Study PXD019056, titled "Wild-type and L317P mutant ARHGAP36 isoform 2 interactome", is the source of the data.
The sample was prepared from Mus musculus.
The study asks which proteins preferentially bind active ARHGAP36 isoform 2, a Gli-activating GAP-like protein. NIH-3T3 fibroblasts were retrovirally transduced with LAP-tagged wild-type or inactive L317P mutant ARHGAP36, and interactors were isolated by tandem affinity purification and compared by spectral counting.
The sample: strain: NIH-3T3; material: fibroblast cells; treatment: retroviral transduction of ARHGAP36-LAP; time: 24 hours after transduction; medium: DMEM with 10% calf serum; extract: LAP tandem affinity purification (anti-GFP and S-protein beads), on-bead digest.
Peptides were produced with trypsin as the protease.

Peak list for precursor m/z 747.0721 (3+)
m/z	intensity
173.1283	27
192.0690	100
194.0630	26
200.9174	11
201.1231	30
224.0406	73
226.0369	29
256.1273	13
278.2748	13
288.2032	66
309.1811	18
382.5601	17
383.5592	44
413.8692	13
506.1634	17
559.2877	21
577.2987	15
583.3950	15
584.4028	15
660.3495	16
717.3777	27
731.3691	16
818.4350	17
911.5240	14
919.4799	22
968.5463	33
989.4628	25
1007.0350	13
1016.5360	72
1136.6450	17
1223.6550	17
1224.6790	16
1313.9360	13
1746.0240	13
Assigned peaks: 173.1283 (a(2)); 201.1231 (b(2)); 256.1273 (int(PAS)); 288.2032 (y(2)); 583.3950 (b(5)); 717.3777 (y(7)); 818.4350 (y(8)); 911.5240 (b(9)); 919.4799 (y(9)); 968.5463 (b(10)); 1016.5360 (y(10)); 1136.6450 (b(12)); 1223.6550 (b(13))
Proposed sequence: TVIRLPSGSGPASPTTGSAVDIR
ID confidence: high
Modified residues: none; Formula: C95H163N29O33; Theoretical neutral mass: 2238.1968 Da; Error: -1.0 ppm; Bond coverage: 10 of 22; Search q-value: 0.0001; Protein match: AHNAK nucleoprotein (Ahnak, E9Q616); Position in protein: 205-227; Organism: Mus musculus; Observed mass: 2238.194 Da; Order not shown by the fragments: T1-V2, I3-L5, P6-S9, P11-A12, G17-D21, I22-R23